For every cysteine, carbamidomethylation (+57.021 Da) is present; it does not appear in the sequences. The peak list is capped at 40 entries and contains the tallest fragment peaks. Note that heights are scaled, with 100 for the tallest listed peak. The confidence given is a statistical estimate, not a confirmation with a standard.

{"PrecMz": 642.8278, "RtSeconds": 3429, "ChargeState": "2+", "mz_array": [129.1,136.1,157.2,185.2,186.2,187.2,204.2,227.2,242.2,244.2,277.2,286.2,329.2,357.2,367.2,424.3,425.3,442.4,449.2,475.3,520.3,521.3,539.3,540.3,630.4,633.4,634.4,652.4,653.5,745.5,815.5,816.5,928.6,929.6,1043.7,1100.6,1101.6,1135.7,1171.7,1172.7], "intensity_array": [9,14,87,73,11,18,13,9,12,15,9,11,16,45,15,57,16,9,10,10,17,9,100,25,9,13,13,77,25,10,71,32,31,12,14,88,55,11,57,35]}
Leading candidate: IAGDLYLN(deam)GYGK
Reliability: 98%
Molecular formula: C59H89N13O19; Share of listed intensity explained: 87%; Bond coverage: 10 of 11; Source protein: Mitochondrial inner membrane translocase subunit TIM17, putative (TGME49_214150, A0A125YMS9); Order not shown by the fragments: G11-K12
Interpreted peaks: 136.1 -> immonium Y, 157.2 -> a(2), 185.2 -> b(2), 187.2 -> y(2)-NH3, 204.2 -> y(2), 242.2 -> b(3), 329.2 -> a(4), 357.2 -> b(4), 367.2 -> y(3), 424.3 -> y(4), 425.3 -> y(4) M+1, 442.4 -> a(5), 539.3 -> y(5), 540.3 -> y(5) M+1, 633.4 -> b(6), 652.4 -> y(6), 653.5 -> y(6) M+1, 815.5 -> y(7), 816.5 -> y(7) M+1, 928.6 -> y(8), 929.6 -> y(8) M+1, 1043.7 -> y(9), 1100.6 -> y(10), 1101.6 -> y(10) M+1, 1171.7 -> y(11), 1172.7 -> y(11) M+1

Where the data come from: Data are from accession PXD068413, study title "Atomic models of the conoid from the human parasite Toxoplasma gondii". The analysed material came from Toxoplasma gondii. Protein cleavage by trypsin. Instrument: Orbitrap Eclipse. The fragment scans are low resolution (about ±0.5 m/z).